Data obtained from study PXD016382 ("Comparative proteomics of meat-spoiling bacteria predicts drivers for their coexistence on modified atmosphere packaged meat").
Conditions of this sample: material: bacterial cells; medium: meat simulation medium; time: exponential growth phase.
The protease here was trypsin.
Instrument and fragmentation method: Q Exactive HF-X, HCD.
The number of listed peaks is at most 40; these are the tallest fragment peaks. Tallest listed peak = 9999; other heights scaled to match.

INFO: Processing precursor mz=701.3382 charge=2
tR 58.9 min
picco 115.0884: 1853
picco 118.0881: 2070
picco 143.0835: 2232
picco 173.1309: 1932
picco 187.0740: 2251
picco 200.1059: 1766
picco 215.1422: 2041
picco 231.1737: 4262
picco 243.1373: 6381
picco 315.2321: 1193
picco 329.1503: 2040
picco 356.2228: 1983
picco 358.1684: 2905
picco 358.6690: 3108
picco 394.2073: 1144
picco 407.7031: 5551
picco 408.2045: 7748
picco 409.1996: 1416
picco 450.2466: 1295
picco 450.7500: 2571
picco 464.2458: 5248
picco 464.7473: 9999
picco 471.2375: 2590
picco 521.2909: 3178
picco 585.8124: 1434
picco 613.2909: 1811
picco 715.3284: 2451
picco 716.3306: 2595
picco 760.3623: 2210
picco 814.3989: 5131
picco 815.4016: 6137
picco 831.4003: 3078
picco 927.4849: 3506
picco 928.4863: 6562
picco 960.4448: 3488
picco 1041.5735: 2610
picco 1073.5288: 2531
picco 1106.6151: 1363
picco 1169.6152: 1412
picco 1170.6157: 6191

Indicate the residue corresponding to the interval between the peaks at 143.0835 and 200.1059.
The observed gap, 57.0224, agrees with the residue mass of glycine (G), 57.0215.

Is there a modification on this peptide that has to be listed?
None.

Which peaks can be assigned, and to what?
y3 409.20, y5 613.29, y6 760.36, y7 831.40, y8 960.44, y9 1073.53, b2 143.08, b3 200.11, b4 329.15, a2 115.09

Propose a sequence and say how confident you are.
AAGELEAFGFMMK
Confidence in the match: 99%
Could also be: none
Probably mixed in: RGDAAPM[Oxidation]VIIELV (2+, m/z 700.40): y1 118.09, y2 231.17, b5 471.24, b7 715.33, b8 814.40, b9 927.48, b11 1169.62